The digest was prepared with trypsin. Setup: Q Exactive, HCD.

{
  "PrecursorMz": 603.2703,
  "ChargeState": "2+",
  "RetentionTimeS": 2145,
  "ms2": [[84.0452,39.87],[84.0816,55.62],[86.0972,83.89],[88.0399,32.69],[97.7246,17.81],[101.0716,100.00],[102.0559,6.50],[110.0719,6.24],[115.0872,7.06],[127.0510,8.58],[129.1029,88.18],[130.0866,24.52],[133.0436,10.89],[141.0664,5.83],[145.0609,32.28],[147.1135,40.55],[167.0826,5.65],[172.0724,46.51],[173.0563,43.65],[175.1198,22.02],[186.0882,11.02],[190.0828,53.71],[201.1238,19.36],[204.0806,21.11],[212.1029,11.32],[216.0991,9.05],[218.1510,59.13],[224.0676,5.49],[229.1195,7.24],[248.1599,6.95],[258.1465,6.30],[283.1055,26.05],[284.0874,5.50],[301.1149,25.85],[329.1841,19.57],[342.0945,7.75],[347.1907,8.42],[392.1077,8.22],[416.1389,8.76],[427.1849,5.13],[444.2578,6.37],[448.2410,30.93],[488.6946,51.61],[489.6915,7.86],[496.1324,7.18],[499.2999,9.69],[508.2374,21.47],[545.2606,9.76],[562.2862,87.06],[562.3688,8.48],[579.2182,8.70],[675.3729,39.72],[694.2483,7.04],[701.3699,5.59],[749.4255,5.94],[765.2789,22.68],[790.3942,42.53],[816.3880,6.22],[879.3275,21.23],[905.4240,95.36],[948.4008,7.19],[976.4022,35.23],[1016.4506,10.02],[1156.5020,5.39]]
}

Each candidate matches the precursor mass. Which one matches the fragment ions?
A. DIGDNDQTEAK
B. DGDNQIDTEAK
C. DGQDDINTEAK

C (DGQDDINTEAK).

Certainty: 0.99
Explained peaks: y1 (147.1135), y2 (218.1510), y3 (347.1907), y4 (448.2410), y5 (562.2862), y6 (675.3729), y7 (790.3942), y8 (905.4240), b2 (173.0563), b3 (301.1149), b4 (416.1389), y1-H2O (129.1029), y1-NH3 (130.0866), y2-NH3 (201.1238), y3-H2O (329.1841), y5-NH3 (545.2606), y9-NH3 (1016.4506), y9-H2O++ (508.2374), b3-H2O (283.1055), b3-NH3 (284.0874), a1 (88.0399), a2 (145.0609), int. GQ (186.0882), int. NT (216.0991), int. DI (229.1195), Imm-E-H2O (84.0452), Imm-K-NH3 (84.0816), Imm-L/I (86.0972), Imm-Q (101.0716), Imm-E (102.0559)